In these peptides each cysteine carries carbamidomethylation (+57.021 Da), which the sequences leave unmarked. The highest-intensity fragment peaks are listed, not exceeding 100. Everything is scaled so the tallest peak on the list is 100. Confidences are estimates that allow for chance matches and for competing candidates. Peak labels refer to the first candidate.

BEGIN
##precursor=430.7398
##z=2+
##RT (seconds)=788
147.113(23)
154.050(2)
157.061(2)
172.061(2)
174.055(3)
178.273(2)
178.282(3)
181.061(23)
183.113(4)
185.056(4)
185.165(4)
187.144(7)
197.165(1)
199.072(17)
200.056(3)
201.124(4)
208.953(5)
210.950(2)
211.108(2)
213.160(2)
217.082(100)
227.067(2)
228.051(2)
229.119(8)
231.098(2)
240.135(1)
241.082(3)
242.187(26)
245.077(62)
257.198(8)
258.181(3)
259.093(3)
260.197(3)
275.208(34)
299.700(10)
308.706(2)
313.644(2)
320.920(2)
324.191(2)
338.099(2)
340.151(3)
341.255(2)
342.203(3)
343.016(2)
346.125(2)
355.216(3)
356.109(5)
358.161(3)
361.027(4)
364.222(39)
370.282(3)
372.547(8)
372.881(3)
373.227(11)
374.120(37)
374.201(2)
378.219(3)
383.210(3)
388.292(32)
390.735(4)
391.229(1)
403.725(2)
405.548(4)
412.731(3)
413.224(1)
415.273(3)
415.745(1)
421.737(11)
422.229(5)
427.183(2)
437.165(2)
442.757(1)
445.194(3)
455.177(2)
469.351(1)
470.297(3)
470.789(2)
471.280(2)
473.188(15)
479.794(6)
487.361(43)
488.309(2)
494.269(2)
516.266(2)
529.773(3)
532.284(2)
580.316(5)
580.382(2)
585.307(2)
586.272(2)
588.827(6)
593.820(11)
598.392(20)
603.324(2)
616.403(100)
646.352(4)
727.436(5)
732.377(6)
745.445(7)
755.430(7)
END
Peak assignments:
147.113 y1 +K
275.208 y2 +K
388.292 y3 +L
487.361 y4 +V
616.403 y5 +E
308.706 y5++
745.445 y6 +E
373.227 y6++
245.077 b2 +DE
374.120 b3 +E
473.188 b4 +V
586.272 b5 +L
257.198 y2-H2O
258.181 y2-NH3
370.282 y3-H2O
469.351 y4-H2O
598.392 y5-H2O
299.700 y5-H2O++
727.436 y6-H2O
364.222 y6-H2O++
227.067 b2-H2O
356.109 b3-H2O
455.177 b4-H2O
217.082 a2
346.125 a3
445.194 a4
421.737 precursor-H2O++
422.229 precursor-NH3++
185.165 VL-CO internal
201.124 EV-CO internal
211.108 EV-H2O internal
213.160 VL internal
229.119 EV internal
231.098 EE-CO internal
241.082 EE-H2O internal
242.187 LK internal
259.093 EE internal
324.191 EVL-H2O internal
340.151 EEV-H2O internal
341.255 VLK internal
342.203 EVL internal
358.161 EEV internal
470.297 EVLK internal
Ranking:
1. DEEVLKK | near certain
PTMs: none | Chemical formula: C37H65N9O14 | Calculated mass: 859.4651 Da | Error: -0.1 ppm | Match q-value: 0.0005 | Measured neutral mass: 859.465 Da | Order not shown by the fragments: none

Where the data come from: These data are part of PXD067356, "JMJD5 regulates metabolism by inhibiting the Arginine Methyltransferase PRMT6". The study covers Homo sapiens and Mus musculus. The sample: genotype: JMJD5 catalytically dead mutant. Protein digestion was performed with trypsin. Fragmentation was carried out by HCD, with Orbitrap Fusion Lumos as the instrument.